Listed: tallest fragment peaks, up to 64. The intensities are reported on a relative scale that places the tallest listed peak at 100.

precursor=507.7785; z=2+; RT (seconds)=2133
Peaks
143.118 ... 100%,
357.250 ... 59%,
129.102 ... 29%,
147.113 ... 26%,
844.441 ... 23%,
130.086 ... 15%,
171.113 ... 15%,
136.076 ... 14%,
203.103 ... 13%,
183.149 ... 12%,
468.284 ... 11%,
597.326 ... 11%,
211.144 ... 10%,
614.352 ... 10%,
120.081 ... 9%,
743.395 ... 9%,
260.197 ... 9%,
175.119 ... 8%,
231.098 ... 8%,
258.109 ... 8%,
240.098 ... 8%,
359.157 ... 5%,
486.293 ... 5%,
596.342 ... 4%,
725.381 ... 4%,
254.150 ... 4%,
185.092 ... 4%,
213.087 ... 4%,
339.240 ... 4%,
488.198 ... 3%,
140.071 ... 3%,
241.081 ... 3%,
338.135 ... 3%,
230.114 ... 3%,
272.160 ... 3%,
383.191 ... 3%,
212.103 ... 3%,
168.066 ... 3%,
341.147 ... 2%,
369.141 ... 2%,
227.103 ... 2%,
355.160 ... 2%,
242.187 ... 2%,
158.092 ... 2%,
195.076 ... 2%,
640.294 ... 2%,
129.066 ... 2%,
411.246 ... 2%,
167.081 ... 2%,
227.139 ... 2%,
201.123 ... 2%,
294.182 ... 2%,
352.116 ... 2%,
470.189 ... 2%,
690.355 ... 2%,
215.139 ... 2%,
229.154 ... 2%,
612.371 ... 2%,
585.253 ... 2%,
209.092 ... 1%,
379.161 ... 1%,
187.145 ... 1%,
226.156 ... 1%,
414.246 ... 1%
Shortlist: {"GITEQEPLK": 0.99}
Modified residues: none
Elemental formula: C44H75N11O16
Intensity explained: 84%
Bonds covered: 7 of 8
Measured neutral mass: 1013.542 Da
Peptide ends: one end was not made by the enzyme
Residues whose order the peaks leave open: G1-I2
Peak assignments: 129.102 = y(1)-H2O, 130.086 = y(1)-NH3, 143.118 = a(2), 147.113 = y(1), 171.113 = b(2), 183.149 = internal PL-CO, 187.145 = internal IT-CO, 203.103 = internal TE-CO, 209.092 = internal EP-H2O, 211.144 = internal PL, 213.087 = internal TE-H2O, 215.139 = internal IT, 227.103 = internal EP, 230.114 = internal EQ-CO, 231.098 = internal TE, 240.098 = internal EQ-H2O, 242.187 = y(2)-H2O, 254.150 = b(3)-H2O, 258.109 = internal EQ, 260.197 = y(2), 272.160 = b(3), 339.240 = y(3)-H2O, 341.147 = internal TEQ-H2O, 355.160 = internal QEP, 357.250 = y(3), 359.157 = internal TEQ, 383.191 = b(4)-H2O, 468.284 = y(4)-H2O, 486.293 = y(4), 488.198 = internal TEQE, 596.342 = y(5)-H2O, 597.326 = y(5)-NH3, 614.352 = y(5), 640.294 = b(6)-H2O, 725.381 = y(6)-H2O, 743.395 = y(6), 844.441 = y(7)

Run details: Digested with trypsin. MS2 spectra: HCD, acquired on Q Exactive.